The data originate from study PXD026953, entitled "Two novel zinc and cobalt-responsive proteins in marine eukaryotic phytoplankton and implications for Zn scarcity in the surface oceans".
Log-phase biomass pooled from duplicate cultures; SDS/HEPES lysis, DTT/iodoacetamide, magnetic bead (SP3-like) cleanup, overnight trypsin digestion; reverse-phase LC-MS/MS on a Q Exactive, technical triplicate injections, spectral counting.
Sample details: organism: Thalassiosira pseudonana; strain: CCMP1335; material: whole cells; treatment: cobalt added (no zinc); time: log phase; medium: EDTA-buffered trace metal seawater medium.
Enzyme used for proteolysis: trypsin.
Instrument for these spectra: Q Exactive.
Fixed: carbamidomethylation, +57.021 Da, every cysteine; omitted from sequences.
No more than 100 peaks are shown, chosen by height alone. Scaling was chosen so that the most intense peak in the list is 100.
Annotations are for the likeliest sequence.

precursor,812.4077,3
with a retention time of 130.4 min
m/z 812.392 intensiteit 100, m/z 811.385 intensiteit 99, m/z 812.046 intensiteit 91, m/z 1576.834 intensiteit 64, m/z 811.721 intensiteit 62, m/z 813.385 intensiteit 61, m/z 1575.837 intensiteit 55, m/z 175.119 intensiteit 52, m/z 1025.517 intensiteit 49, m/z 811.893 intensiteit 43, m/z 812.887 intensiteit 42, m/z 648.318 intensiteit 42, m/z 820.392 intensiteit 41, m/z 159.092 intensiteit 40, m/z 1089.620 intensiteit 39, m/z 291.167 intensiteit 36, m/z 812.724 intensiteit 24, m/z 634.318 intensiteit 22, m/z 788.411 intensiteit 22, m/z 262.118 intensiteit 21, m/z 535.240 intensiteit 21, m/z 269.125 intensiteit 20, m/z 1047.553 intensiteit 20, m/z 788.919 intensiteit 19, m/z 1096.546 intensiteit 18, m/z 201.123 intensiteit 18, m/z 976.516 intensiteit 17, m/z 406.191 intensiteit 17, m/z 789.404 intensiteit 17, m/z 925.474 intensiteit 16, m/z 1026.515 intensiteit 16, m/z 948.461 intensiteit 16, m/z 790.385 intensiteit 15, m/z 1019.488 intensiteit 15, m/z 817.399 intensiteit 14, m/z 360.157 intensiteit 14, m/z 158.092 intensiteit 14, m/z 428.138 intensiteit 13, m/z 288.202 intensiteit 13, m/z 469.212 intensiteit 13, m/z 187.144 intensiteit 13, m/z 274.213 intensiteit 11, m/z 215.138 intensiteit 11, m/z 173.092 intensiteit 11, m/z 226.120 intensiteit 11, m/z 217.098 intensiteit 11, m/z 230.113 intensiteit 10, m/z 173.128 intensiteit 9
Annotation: 269.13 is b3-H2O+, 291.17 is y3+, 406.19 is y4+, 535.24 is y5+, 648.32 is y6+, 788.41 is y15++, 788.92 is y15++ iso1, 1025.52 is y9+, 1026.52 is y9+ iso1, 1096.55 is y10+, 1575.84 is y15+, 1576.83 is y15+ iso1
Assignment: GTQSGDDAKPPTALATLYLEDGSK (probable)
Modifications: none
Molecular formula: C104H167N27O40
Theoretical neutral mass: 2434.1864 Da
Precursor mass error: +6.1 ppm
Cleavages seen: 7 of 23
Observed mass: 2434.201 Da
Residues the ladder does not order: G1-K9, P10-L14, T16-Y18, G22-K24